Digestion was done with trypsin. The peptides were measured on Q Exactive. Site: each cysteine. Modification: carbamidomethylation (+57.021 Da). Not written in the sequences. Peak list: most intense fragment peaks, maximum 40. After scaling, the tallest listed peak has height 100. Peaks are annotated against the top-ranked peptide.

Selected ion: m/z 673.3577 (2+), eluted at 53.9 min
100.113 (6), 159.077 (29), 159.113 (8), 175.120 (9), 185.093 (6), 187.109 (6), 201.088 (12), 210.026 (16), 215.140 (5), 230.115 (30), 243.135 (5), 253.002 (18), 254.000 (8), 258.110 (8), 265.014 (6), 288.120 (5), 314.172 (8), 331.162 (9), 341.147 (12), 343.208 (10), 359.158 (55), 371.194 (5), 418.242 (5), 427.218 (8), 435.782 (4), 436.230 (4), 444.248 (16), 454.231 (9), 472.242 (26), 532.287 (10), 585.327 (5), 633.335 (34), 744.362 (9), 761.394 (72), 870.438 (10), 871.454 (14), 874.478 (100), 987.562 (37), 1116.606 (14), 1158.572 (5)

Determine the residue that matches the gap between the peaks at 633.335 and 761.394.
The separation is 128.059, consistent with glutamine (Q) at residue mass 128.059.

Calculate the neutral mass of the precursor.
Result 1344.701 Da; calc: (m/z − 1.00728) × 2.

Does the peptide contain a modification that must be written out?
No, nothing to report.

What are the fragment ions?
y1 +R 175.120 | y4 +SGV 418.242 | y5 +N 532.287 | y6 +T 633.335 | y7 +Q 761.394 | y8 +I 874.478 | y9 +I 987.562 | y10 +E 1116.606 | b2 +TG 159.077 | b3 +A 230.115 | b4 +E 359.158 | b5 +I 472.242 | b6 +I 585.327 | y7-NH3 744.362 | b4-H2O 341.147 | b5-H2O 454.231 | a4 331.162 | a5 444.248 | int. AE 201.088 | int. EI-CO 215.140 | int. EI 243.135 | int. GAE 258.110 | int. AEI 314.172 | int. GAEI 371.194

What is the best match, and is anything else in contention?
1. TGAEIIQTNSGVR: near certain